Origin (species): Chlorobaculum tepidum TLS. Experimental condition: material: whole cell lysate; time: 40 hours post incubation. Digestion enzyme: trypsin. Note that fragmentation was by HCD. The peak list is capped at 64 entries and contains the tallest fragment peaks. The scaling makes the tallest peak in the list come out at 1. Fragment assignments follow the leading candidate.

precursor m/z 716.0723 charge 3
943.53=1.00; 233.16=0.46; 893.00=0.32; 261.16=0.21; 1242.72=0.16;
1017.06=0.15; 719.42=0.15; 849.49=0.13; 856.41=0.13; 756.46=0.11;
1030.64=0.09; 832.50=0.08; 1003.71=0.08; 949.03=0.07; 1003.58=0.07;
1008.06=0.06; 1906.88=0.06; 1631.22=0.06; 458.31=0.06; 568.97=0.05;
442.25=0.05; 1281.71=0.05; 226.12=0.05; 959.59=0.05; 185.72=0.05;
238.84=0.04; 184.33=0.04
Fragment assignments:
- a2, 233.16
- b2, 261.16
- y4, 458.31
- y6, 719.42
- y13²⁺, 756.46
- y7, 832.50
- y15²⁺, 849.49
- y16²⁺, 893.00
- y17²⁺, 943.53
- b17-H2O²⁺, 949.03
- y18-H2O²⁺, 1008.06
- y18²⁺, 1017.06
- y9, 1030.64
- y11, 1242.72
Candidate: LFTSGELRPDVVLNFLLGR
Confidence: 0.99
Formula: C99H160N26O27; Calculated mass: 2145.1946 Da; Precursor error: +0.2 ppm; Explained intensity: 79%; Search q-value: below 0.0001; Protein's organism: Chlorobaculum tepidum; Order not shown by the fragments: G5-E6, L7-R8, P9-D10, N14-F15, L16-R19